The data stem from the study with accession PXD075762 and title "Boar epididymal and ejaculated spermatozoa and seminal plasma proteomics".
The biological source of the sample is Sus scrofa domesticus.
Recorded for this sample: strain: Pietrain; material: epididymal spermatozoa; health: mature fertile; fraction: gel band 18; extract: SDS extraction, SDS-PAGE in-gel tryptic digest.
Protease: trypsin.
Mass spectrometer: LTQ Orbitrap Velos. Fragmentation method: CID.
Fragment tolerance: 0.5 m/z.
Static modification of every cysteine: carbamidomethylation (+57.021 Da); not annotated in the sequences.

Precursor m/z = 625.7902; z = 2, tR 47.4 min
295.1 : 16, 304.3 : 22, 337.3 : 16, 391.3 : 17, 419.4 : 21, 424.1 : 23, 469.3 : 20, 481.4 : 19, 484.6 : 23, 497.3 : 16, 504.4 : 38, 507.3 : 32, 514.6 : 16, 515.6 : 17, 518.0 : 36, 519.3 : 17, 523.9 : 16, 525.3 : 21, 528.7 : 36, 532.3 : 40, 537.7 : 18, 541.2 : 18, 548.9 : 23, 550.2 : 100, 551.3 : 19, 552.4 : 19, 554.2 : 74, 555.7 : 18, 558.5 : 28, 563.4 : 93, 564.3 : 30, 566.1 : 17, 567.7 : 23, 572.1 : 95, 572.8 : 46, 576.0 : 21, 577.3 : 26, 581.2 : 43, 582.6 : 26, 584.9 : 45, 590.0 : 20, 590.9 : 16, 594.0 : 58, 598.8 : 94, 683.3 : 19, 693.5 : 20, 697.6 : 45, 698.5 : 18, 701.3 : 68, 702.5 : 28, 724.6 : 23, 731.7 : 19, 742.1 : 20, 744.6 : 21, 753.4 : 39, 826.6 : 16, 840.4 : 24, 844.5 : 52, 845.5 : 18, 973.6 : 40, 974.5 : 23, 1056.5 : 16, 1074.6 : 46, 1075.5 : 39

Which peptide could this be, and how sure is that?
EHGLIFM[Oxidation]ETSA
ID confidence: high, 99%
Other contenders: none in contention

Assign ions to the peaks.
419.4: b4-H2O, 550.2: b5, 551.3: b5 isotope, 554.2: y5, 683.3: y6-H2O, 697.6: b6, 698.5: b6 isotope, 701.3: y6, 826.6: b7-H2O, 844.5: b7, 845.5: b7 isotope, 973.6: b8, 974.5: b8 isotope, 1056.5: b9-H2O, 1074.6: b9, 1075.5: b9 isotope